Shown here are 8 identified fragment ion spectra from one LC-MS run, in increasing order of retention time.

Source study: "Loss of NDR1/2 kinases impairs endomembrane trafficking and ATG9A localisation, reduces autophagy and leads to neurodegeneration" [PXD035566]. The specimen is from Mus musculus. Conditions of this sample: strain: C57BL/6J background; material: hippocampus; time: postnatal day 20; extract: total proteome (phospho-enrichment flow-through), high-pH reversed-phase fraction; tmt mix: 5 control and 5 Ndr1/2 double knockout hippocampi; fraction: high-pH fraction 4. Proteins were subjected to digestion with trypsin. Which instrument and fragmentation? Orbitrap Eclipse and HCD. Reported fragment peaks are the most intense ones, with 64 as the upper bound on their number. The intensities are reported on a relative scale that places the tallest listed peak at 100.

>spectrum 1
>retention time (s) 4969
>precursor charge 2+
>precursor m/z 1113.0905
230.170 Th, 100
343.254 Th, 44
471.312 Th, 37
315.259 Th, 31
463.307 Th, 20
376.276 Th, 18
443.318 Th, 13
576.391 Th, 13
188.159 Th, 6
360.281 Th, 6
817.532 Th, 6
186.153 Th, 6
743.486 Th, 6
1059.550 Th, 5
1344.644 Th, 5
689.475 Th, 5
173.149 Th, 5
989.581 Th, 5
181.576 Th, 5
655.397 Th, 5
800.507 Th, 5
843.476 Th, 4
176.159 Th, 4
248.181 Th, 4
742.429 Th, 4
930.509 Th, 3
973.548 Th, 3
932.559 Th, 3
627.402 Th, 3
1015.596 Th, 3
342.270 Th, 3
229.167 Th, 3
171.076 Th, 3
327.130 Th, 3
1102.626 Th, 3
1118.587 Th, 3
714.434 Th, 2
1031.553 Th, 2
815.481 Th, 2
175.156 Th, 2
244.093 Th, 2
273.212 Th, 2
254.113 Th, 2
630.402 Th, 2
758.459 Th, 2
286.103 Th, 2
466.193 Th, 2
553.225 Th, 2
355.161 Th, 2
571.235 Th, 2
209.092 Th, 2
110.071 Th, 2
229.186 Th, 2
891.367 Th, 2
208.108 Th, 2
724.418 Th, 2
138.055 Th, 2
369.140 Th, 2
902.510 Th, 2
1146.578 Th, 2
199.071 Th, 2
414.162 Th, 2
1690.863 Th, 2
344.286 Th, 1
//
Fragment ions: 376.276 is y1, 463.307 is y2, 576.391 is y3, 689.475 is y4, 817.532 is y5, 932.559 is y6, 343.254 is b1, 471.312 is b2, 655.397 is b4, 742.429 is b5, 843.476 is b6, 930.509 is b7, 1059.550 is b8, 1146.578 is b9, 800.507 is y5-NH3, 1015.596 is y7-CH4SO, 1102.626 is y8-CH4SO, 1690.863 is y14-CH4SO, 724.418 is b5-H2O, 1344.644 is b11-CH4SO, 315.259 is a1, 443.318 is a2, 627.402 is a4, 714.434 is a5, 815.481 is a6, 902.510 is a7, 1031.553 is a8, 1118.587 is a9, 244.093 is internal-DQ, 230.170 is tag ion
Leading candidate: [TMT6plex]-LQPSSTSESM[Oxidation]DQLLSK[TMT6plex] (confident)
Monoisotopic mass: 2224.1663 Da; From protein: Ataxin-2 (Atxn2, O70305); Residues: 775-790; Taxon: Mus musculus

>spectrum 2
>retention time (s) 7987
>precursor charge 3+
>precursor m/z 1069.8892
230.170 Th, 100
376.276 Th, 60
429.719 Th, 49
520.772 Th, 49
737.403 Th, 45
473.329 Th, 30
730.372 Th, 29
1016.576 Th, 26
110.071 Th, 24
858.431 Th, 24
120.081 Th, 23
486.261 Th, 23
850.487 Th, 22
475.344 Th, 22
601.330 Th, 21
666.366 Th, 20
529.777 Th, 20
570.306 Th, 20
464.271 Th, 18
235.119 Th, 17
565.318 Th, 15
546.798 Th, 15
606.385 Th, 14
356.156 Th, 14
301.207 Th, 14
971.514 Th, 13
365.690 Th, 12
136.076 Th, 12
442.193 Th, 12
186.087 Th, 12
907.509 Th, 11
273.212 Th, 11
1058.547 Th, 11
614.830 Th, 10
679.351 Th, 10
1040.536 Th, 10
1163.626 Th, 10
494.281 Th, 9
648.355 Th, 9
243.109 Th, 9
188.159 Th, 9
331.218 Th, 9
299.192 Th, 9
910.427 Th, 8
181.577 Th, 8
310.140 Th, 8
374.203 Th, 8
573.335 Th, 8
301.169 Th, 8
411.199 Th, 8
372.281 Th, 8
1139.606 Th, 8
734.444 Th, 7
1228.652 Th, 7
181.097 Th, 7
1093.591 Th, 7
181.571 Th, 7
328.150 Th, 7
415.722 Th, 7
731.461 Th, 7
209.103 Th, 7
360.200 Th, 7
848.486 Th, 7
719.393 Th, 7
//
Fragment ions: 356.156 is y3, 910.427 is y8, 1058.547 is y19 2+, 331.218 is b1, 494.281 is b2, 565.318 is b3, 666.366 is b4, 737.403 is b5, 850.487 is b6, 907.509 is b7, 1163.626 is b10, 648.355 is b4-H2O, 719.393 is b5-H2O, 243.109 is internal-GQG, 310.140 is internal-PTE-H2O, 328.150 is internal-PTE, 442.193 is internal-PDTQ, 110.071 is imm(H), 120.081 is imm(F), 136.076 is imm(Y), 230.170 is tag ion
Leading candidate: [TMT6plex]-TYATALGQGAFLPTELSLPHPDTQIHAE (fairly confident)
Monoisotopic mass: 3206.6451 Da; From protein: Rho GTPase-activating protein 32 (Arhgap32, Q811P8); Residues: 2062-2089; Taxon: Mus musculus
Apparently also in the isolation window: [TMT6plex]-AYHEQLSVAEITNAC[Carbamidomethyl]FEPANQMVK[TMT6plex], 3+, precursor 1070.21. Ions: 376.276 is y1, 464.271 is b2, 475.344 is y2, 601.330 is b3, 606.385 is y3, 730.372 is b4, 734.444 is y4, 848.486 is y5, 858.431 is b5, 971.514 is b6, 1016.576 is y7, 1228.652 is b9

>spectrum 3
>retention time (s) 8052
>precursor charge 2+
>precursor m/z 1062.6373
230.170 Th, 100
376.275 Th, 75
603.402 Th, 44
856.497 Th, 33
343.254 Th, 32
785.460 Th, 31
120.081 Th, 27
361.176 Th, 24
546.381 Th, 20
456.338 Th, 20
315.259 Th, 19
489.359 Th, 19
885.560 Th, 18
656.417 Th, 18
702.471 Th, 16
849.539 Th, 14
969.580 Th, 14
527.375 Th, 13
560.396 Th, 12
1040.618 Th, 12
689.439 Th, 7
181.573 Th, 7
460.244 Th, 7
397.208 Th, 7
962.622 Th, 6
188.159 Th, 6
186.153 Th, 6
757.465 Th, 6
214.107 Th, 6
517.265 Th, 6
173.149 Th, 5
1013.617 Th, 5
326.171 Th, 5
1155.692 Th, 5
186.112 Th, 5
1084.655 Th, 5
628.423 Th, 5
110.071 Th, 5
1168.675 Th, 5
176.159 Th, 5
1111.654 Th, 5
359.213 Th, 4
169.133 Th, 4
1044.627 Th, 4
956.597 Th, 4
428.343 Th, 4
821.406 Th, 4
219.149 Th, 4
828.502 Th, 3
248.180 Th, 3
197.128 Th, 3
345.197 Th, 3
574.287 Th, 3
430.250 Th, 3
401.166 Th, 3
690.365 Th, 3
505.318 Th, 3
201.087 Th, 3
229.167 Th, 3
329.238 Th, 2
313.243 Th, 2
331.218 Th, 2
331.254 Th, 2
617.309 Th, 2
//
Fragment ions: 376.275 is y1, 489.359 is y2, 560.396 is y3, 689.439 is y4, 885.560 is y6, 956.597 is y7, 1013.617 is y8, 1084.655 is y9, 1155.692 is y10, 343.254 is b1, 456.338 is b2, 527.375 is b3, 656.417 is b4, 785.460 is b5, 856.497 is b6, 969.580 is b7, 1040.618 is b8, 1111.654 is b9, 1168.675 is b10, 315.259 is a1, 428.343 is a2, 628.423 is a4, 757.465 is a5, 828.502 is a6, 169.133 is internal-PV-CO, 197.128 is internal-PV, 201.087 is internal-AE, 326.171 is internal-PVE, 397.208 is internal-APVE, 401.166 is internal-AEEA, 230.170 is tag ion
Leading candidate: [TMT6plex]-IIAEEAIAAGAPVEALK[TMT6plex] (confident)
Monoisotopic mass: 2123.2608 Da; From protein: Guanylate cyclase soluble subunit alpha-1 (Gucy1a1, Q9ERL9); Residues: 117-133; Taxon: Mus musculus

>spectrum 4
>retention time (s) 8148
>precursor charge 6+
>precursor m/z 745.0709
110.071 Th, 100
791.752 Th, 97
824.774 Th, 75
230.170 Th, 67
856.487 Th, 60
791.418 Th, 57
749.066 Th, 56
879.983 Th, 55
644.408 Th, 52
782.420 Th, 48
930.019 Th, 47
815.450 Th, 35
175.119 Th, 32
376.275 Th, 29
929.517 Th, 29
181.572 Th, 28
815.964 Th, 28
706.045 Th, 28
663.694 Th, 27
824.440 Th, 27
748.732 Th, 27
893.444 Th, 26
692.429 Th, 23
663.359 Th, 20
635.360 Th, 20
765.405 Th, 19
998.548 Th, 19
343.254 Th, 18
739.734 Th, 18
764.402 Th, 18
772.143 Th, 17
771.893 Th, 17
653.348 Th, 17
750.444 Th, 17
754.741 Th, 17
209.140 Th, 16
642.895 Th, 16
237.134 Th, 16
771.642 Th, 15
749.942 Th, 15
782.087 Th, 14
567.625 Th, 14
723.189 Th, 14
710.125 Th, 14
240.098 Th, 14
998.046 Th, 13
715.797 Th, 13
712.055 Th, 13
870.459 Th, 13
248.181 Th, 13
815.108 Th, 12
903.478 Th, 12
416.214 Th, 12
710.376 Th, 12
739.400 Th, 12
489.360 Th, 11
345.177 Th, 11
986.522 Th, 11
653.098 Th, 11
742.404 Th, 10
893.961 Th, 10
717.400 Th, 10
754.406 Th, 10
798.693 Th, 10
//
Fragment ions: 175.119 is y1, 644.408 is y6, 856.487 is y8, 642.895 is y10 2+, 692.429 is y11 2+, 749.942 is y12 2+, 879.983 is y14 2+, 929.517 is y15 2+, 998.046 is y16 2+, 343.254 is b1, 635.360 is b3, 764.402 is b4, 893.444 is b5, 663.359 is b14 3+, 706.045 is b15 3+, 748.732 is b16 3+, 791.418 is b17 3+, 824.440 is b18 3+, 742.404 is y7-NH3, 765.405 is b10-NH3 2+, 893.961 is b12-NH3 2+, 209.140 is internal-VH-CO, 237.134 is internal-VH, 110.071 is imm(H), 230.170 is tag ion, 663.694 is b14 3+ 13C, 749.066 is b16 3+ 13C, 750.444 is y12 2+ 13C, 791.752 is b17 3+ 13C, 824.774 is b18 3+ 13C, 930.019 is y15 2+ 13C, 998.548 is y16 2+ 13C
Leading candidate: [TMT6plex]-IYEEEVRELREQLAQQQVHVEMDVAK[TMT6plex]PDLTAALR (confident)
Monoisotopic mass: 4464.3841 Da; From protein: Glial fibrillary acidic protein (Gfap, P03995); Residues: 200-233; Taxon: Mus musculus

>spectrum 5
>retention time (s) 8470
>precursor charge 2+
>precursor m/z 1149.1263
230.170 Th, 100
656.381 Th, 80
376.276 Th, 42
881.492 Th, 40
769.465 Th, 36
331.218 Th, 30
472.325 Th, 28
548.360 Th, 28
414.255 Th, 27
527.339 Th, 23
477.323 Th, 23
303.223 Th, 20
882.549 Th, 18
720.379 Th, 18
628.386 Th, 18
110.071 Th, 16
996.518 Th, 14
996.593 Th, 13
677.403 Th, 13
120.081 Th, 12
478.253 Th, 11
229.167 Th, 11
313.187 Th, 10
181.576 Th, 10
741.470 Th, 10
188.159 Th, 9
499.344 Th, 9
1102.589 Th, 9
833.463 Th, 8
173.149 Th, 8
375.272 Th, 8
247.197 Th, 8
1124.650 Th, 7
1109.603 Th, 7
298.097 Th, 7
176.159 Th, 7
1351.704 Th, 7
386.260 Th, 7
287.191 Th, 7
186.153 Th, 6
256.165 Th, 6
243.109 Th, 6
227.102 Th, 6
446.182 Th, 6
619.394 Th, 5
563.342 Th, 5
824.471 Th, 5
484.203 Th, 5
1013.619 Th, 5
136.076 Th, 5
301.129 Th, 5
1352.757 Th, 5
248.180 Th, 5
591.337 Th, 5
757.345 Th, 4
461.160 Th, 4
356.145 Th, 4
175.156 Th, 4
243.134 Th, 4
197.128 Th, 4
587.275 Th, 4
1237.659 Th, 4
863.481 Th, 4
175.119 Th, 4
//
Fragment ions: 376.276 is y1, 477.323 is y2, 548.360 is y3, 677.403 is y4, 824.471 is y5, 881.492 is y6, 996.518 is y7, 1109.603 is y8, 1237.659 is y9, 1351.704 is y10, 331.218 is b1, 478.253 is b2, 591.337 is b3, 720.379 is b4, 833.463 is b5, 863.481 is y6-H2O, 414.255 is b2-CH4SO, 527.339 is b3-CH4SO, 656.381 is b4-CH4SO, 769.465 is b5-CH4SO, 882.549 is b6-CH4SO, 996.593 is b7-CH4SO, 1124.650 is b8-CH4SO, 1352.757 is b10-CH4SO, 303.223 is a1, 563.342 is a3, 120.081 is imm(F), 230.170 is tag ion
Leading candidate: [TMT6plex]-TM[Oxidation]LELLNQLDGFEATK[TMT6plex] (confident)
Monoisotopic mass: 2296.2390 Da; From protein: 26S proteasome regulatory subunit 8 (Psmc5, P62196); Residues: 272-287; Taxon: Mus musculus

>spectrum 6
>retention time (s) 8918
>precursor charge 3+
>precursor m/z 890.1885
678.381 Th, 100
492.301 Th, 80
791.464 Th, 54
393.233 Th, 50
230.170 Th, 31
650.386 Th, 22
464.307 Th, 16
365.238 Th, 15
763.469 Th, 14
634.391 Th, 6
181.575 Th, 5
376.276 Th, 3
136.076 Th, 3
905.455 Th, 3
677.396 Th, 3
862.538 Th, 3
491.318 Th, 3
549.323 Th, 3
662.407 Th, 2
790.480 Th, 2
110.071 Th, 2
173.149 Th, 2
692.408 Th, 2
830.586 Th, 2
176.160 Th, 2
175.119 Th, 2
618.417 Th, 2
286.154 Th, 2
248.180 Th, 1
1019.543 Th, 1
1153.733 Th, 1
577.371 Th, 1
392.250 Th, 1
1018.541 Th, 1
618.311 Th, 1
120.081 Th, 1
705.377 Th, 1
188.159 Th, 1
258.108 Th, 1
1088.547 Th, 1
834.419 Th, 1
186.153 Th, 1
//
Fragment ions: 376.276 is y1, 830.586 is y3, 1153.733 is y6, 577.371 is y6 2+, 705.377 is b4, 834.419 is b5, 905.455 is b6, 1018.541 is b7, 120.081 is imm(F), 230.170 is tag ion, 1019.543 is b7 13C
Leading candidate: [TMT6plex]-NVFDEAILAALEPPEPK[TMT6plex]K[TMT6plex] (fairly confident)
Monoisotopic mass: 2667.5456 Da; From protein: Cell division control protein 42 homolog (Cdc42, P60766); Residues: 167-184; Taxon: Mus musculus

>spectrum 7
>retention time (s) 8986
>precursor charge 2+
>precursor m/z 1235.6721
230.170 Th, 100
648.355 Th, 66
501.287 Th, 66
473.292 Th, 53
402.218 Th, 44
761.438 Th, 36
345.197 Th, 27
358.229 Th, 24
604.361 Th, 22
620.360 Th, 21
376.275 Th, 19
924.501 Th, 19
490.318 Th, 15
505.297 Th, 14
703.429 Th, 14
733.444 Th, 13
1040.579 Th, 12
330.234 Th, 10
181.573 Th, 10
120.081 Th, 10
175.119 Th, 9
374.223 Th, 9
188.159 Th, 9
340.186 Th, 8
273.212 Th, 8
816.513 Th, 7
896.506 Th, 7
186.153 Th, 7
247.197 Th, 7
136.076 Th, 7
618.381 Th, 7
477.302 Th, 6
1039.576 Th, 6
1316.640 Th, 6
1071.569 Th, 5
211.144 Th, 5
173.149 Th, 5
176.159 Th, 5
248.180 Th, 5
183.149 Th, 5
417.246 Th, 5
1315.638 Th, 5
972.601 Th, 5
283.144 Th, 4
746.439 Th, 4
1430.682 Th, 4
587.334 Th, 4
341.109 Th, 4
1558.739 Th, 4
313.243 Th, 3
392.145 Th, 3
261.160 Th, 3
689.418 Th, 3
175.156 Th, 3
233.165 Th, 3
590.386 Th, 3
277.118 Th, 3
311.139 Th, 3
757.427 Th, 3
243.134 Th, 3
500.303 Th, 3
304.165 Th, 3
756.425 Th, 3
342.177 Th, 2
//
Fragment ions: 175.119 is y1, 304.165 is y2, 417.246 is y3, 756.425 is y6, 1039.576 is y9, 358.229 is b1, 505.297 is b2, 618.381 is b3, 689.418 is b4, 746.439 is b5, 330.234 is a1, 477.302 is a2, 590.386 is a3, 120.081 is imm(F), 230.170 is tag ion
Leading candidate: [TMT6plex]-QFIAGLTELNDSPVPLELER (fairly confident)
Monoisotopic mass: 2469.3318 Da
Apparently also in the isolation window: [TMT6plex]-DGVFLYFEDNAGVIVNNK[TMT6plex], 2+, precursor 1236.66. Ions: 376.275 is y1, 402.218 is b2, 490.318 is y2, 501.287 is b3, 604.361 is y3, 648.355 is b4, 703.429 is y4, 761.438 is b5, 816.513 is y5, 924.501 is b6, 972.601 is y7, 1071.569 is b7, 1315.638 is b9

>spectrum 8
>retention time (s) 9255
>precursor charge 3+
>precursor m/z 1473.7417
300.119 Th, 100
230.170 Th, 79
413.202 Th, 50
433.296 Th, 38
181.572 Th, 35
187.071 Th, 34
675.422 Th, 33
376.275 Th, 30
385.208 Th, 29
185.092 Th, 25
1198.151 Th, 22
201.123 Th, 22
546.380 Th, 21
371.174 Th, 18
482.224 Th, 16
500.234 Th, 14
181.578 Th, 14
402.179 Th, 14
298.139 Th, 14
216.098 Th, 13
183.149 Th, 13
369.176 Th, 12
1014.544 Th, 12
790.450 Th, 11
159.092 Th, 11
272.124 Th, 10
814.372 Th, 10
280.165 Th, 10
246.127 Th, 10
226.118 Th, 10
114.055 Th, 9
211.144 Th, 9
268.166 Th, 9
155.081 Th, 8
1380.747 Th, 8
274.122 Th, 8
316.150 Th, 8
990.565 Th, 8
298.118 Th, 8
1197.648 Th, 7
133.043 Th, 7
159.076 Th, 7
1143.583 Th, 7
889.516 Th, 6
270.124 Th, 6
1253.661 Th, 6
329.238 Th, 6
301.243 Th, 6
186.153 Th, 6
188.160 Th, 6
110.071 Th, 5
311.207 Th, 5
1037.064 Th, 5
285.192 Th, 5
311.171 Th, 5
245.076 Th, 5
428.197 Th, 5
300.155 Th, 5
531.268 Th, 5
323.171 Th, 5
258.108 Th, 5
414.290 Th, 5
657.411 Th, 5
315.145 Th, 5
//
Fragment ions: 376.275 is y1, 433.296 is y2, 546.380 is y3, 675.422 is y4, 790.450 is y5, 889.516 is y6, 990.565 is y7, 1380.747 is y11, 1197.648 is y20 2+, 114.055 is b1, 185.092 is b2, 300.119 is b3, 413.202 is b4, 500.234 is b5, 814.372 is b7, 657.411 is y4-H2O, 1253.661 is y21-NH3 2+, 482.224 is b5-H2O, 272.124 is a3, 385.208 is a4, 155.081 is internal-GP, 159.076 is internal-AD-CO, 183.149 is internal-PL-CO, 187.071 is internal-AD, 201.123 is internal-IS, 211.144 is internal-PL, 216.098 is internal-SQ, 226.118 is internal-PQ, 245.076 is internal-DE, 246.127 is internal-LC[Carbamidomethyl]-CO, 258.108 is internal-QE, 268.166 is internal-GPL, 274.122 is internal-LC[Carbamidomethyl], 298.139 is internal-DIS-H2O, 300.155 is internal-ADI, 315.145 is internal-QW, 316.150 is internal-DIS, 323.171 is internal-PPQ, 371.174 is internal-PLC[Carbamidomethyl], 402.179 is internal-SQW, 428.197 is internal-GPLC[Carbamidomethyl], 531.268 is internal-PPQHA, 110.071 is imm(H), 133.043 is imm(C(cam)), 159.092 is imm(W), 230.170 is tag ion
Leading candidate: [Acetyl]-AADISQWAGPLC[Carbamidomethyl]LQEVDEPPQHALRVDYAGVTVDELGK[TMT6plex] (fairly confident)
Monoisotopic mass: 4418.2056 Da; From protein: Phosphatidylethanolamine-binding protein 1 (Pebp1, P70296); Residues: 2-39; Taxon: Mus musculus